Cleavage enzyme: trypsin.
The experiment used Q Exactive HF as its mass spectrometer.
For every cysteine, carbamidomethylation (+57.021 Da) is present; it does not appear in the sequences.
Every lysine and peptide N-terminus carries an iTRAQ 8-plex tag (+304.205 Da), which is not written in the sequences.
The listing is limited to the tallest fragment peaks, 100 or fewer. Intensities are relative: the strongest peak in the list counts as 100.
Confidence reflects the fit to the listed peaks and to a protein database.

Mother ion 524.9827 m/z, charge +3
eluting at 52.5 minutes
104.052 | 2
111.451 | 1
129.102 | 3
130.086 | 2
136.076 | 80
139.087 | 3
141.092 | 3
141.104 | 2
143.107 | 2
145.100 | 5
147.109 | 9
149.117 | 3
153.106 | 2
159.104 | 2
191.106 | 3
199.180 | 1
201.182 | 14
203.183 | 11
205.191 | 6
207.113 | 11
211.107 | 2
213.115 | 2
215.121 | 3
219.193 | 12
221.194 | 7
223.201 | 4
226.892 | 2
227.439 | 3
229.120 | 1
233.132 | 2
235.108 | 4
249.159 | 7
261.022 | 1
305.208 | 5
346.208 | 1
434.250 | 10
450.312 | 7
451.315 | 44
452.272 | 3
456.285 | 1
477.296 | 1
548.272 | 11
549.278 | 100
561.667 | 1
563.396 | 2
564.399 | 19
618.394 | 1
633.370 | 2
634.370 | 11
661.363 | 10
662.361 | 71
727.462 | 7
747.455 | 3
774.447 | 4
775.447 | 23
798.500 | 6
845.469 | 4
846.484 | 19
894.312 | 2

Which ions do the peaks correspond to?
549.278 (b2), 136.076 (Imm-Y), 662.361 (b3), 451.315 (y1), 775.447 (b4), 564.399 (y2), 846.484 (b5), 634.370 (a3), 207.113 (AY-CO internal), 434.250 (b1), 727.462 (y3), 798.500 (y4), 305.208 (tag ion), 235.108 (AY internal), 747.455 (a4)

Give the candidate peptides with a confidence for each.
1. EDLIAYLK | 99%

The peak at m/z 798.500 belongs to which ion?
The peak at m/z 798.500 comes from y4, that is, the last 4 residues (AYLK), charge 1+.